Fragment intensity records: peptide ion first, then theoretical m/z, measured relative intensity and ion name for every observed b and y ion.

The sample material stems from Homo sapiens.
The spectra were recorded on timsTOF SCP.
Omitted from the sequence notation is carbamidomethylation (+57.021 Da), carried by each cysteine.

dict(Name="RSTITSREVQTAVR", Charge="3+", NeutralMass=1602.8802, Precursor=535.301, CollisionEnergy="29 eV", mass_to_charge=np.array([345.1881, 345.2245, 401.7301, 446.2722, 458.2722, 466.2514, 574.3307, 630.3387, 673.3992, 715.3915, 724.3968, 802.4418]), i=np.array([0.70, 0.48, 1.00, 0.84, 0.79, 0.76, 0.54, 0.56, 0.33, 0.49, 0.50, 0.37]), assignment=["b3", "y3", "b7²⁺", "y4", "b4", "b8²⁺", "y5", "b11²⁺", "y6", "b13²⁺", "y13²⁺", "y7"])

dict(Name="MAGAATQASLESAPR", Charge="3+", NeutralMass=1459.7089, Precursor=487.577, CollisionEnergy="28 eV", mass_to_charge=np.array([629.8229, 631.2868, 665.3415, 702.3239, 759.3995, 830.4366]), i=np.array([0.29, 0.26, 1.00, 0.46, 0.45, 0.42]), assignment=["y13²⁺", "b7", "y14²⁺", "b8", "y7", "y8"])

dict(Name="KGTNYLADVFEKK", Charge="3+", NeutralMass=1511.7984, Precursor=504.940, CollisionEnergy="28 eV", mass_to_charge=np.array([275.2078, 401.2143, 404.2504, 418.7292, 551.3188, 555.2849, 564.2776, 650.3872, 677.3617, 748.3988, 765.4141, 836.4512, 863.4258]), i=np.array([0.75, 0.50, 0.76, 0.94, 0.49, 0.11, 0.49, 0.55, 0.53, 0.44, 1.00, 0.81, 0.07]), assignment=["y2", "b4", "y3", "y7²⁺", "y4", "b10²⁺", "b5", "y5", "b6", "b7", "y6", "y7", "b8"])

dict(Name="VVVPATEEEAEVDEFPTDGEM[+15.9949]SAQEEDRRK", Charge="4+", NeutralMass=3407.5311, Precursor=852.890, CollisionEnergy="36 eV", mass_to_charge=np.array([298.2125, 395.2653, 466.3024, 567.3501, 696.3926, 726.3308, 834.3681, 882.8945, 954.4778, 956.4287, 1020.9500, 1025.5150, 1078.4635, 1154.5576, 1253.6260, 1368.6530]), i=np.array([0.37, 0.23, 0.71, 0.42, 0.13, 0.58, 0.38, 1.00, 0.42, 0.34, 0.60, 0.11, 0.72, 0.27, 0.27, 0.42]), assignment=["b3", "b4", "b5", "b6", "b7", "y12²⁺", "y14²⁺", "y15²⁺", "b9", "y16²⁺", "y17²⁺", "b10", "y18²⁺", "b11", "b12", "b13"])

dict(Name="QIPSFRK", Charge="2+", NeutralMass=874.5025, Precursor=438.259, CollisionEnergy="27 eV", mass_to_charge=np.array([450.2823, 537.3143, 573.3031, 634.3671, 747.4512]), i=np.array([0.33, 0.30, 0.20, 1.00, 0.09]), assignment=["y3", "y4", "b5", "y5", "y6"])

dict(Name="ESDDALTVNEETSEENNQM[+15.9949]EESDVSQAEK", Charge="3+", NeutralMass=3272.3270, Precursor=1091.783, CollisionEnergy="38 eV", mass_to_charge=np.array([276.1554, 347.1925, 447.1358, 475.2511, 518.1729, 562.2831, 631.2570, 634.7692, 698.7985, 732.3046, 755.8199, 776.3785, 812.8414, 831.3730, 863.4105, 877.3627, 941.8840, 945.4160, 985.4000, 992.4531, 1035.9238, 1074.4586, 1100.4452, 1164.9664, 1221.9879, 1322.0459, 1529.1334]), i=np.array([0.63, 0.32, 0.51, 0.59, 0.58, 1.00, 0.59, 0.53, 0.43, 0.54, 0.59, 0.32, 0.43, 0.72, 0.40, 0.63, 0.44, 0.45, 0.66, 0.41, 0.53, 0.34, 0.63, 0.22, 0.65, 0.19, 0.05]), assignment=["y2", "y3", "b4", "y4", "b5", "y5", "b6", "y11²⁺", "y12²⁺", "b7", "y13²⁺", "y7", "y14²⁺", "b8", "y8", "y15²⁺", "y16²⁺", "b9", "y17²⁺", "y9", "y18²⁺", "b10", "y19²⁺", "y20²⁺", "y21²⁺", "y23²⁺", "y27²⁺"])

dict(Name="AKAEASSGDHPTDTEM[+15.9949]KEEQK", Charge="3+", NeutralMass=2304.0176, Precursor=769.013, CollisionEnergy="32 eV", mass_to_charge=np.array([236.1317, 471.2562, 526.2438, 533.2566, 661.3515, 702.3417, 749.3262, 808.3869, 817.3687, 830.8596, 953.4102, 954.4276, 1053.4501]), i=np.array([0.05, 0.29, 0.47, 1.00, 0.46, 0.96, 0.52, 0.42, 0.72, 0.54, 0.38, 0.34, 0.52]), assignment=["b5²⁺", "b5", "b11²⁺", "y4", "y5", "b8", "b15²⁺", "y6", "b9", "y14²⁺", "y17²⁺", "b10", "y19²⁺"])

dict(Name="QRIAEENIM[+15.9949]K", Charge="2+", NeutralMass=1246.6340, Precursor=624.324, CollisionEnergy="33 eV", mass_to_charge=np.array([285.1670, 294.1482, 407.2323, 521.2752, 727.3734, 779.3604, 841.4163, 954.5003, 963.4816, 1101.5358]), i=np.array([1.00, 0.49, 0.36, 0.35, 0.47, 0.37, 0.98, 0.47, 0.48, 0.43]), assignment=["b2", "y2", "y3", "y4", "b6", "y6", "b7", "b8", "y8", "b9"])

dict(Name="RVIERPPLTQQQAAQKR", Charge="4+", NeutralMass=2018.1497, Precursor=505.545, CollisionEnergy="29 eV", mass_to_charge=np.array([303.2139, 327.7059, 351.2063, 369.2609, 376.2323, 431.2725, 481.3007, 498.3035, 502.3096, 531.8246, 573.3467, 586.3307, 595.8538, 659.8831, 701.4053, 723.9124, 761.4341]), i=np.array([0.44, 0.31, 0.54, 0.31, 0.34, 0.39, 0.90, 0.52, 0.32, 0.75, 0.59, 0.17, 1.00, 0.51, 0.32, 0.45, 0.40]), assignment=["y2", "b5²⁺", "y6²⁺", "b3", "b6²⁺", "y3", "b8²⁺", "b4", "y4", "b9²⁺", "y5", "y10²⁺", "b10²⁺", "b11²⁺", "y6", "b12²⁺", "y13²⁺"])

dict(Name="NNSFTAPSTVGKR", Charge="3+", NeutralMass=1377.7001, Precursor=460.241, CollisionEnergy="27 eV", mass_to_charge=np.array([360.2354, 372.7218, 459.3038, 560.3515, 575.8144, 647.3835, 744.4363, 916.5211]), i=np.array([0.42, 1.00, 0.75, 0.58, 0.78, 0.68, 0.54, 0.61]), assignment=["y3", "y7²⁺", "y4", "y5", "y11²⁺", "y6", "y7", "y9"])